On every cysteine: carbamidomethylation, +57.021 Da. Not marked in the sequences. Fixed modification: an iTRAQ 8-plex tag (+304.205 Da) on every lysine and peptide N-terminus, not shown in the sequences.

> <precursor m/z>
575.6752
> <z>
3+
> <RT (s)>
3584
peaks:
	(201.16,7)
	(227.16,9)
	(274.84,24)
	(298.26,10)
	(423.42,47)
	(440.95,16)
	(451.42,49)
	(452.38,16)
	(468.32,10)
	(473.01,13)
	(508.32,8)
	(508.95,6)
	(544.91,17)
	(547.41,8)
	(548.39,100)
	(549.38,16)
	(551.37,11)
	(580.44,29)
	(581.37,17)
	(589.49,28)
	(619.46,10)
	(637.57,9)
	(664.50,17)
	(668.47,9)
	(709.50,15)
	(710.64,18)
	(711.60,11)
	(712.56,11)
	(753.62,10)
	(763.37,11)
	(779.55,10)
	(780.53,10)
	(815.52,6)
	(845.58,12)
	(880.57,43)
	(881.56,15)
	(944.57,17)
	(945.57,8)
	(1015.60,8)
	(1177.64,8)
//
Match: FVIDTPEAPK
Posterior probability: 90%
Next best: none
Mods: only the fixed ones
Explained intensity: 66%
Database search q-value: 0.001
Residues whose order the peaks leave open: P6-E7
Identified fragments:
451.42: y1
548.39: y2
274.84: y2(2+)
619.46: y3
845.58: y5
423.42: y5(2+)
637.57: y9(2+)
551.37: b2
664.50: b3
779.55: b4
880.57: b5
440.95: b5(2+)
1177.64: b8
589.49: b8(2+)
544.91: b7-H2O(2+)
580.44: b8-H2O(2+)
549.38: y2 isotope
881.56: b5 isotope

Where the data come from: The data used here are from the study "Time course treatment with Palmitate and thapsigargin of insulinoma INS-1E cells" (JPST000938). Source organism: Rattus rattus. Sample details: material: INS-1E insulinoma cells; strain: INS-1E. Protein digestion was performed with trypsin. Note that the data were acquired on LTQ Orbitrap Velos with CID fragmentation. Fragment masses are of low resolution, good to about 0.5 m/z.